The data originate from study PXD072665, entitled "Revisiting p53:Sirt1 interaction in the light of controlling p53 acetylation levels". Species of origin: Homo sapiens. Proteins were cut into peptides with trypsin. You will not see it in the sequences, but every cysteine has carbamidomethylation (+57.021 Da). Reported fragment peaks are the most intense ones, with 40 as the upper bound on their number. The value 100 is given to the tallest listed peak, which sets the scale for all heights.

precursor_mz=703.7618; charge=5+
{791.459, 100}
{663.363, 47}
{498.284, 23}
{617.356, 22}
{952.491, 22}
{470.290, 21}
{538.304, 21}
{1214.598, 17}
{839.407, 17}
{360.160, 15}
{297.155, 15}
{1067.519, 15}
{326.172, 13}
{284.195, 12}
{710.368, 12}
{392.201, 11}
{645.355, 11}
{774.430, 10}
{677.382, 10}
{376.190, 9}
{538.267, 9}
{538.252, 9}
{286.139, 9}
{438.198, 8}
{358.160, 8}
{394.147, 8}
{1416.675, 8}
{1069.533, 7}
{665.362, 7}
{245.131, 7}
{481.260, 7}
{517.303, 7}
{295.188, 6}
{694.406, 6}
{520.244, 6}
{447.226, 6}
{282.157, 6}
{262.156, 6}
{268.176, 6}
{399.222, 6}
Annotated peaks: 538.304 -> y4, 694.406 -> y5 +R, 791.459 -> y6 +P, 284.195 -> b3 +LAV, 399.222 -> b4 +D, 677.382 -> y5-NH3, 774.430 -> y6-NH3, 286.139 -> internal AVD, 297.155 -> internal PQA, 326.172 -> internal PDL, 358.160 -> internal DIE, 376.190 -> internal FDI, 392.201 -> internal PFF, 394.147 -> internal MFD, 438.198 -> internal PDPQ, 498.284 -> internal PRPF, 538.252 -> internal PDLPD, 645.355 -> internal PRPFF
Ranking:
#1 LAVDFPDLPDPQAMFDIEYFRKDPRPFFK: 60%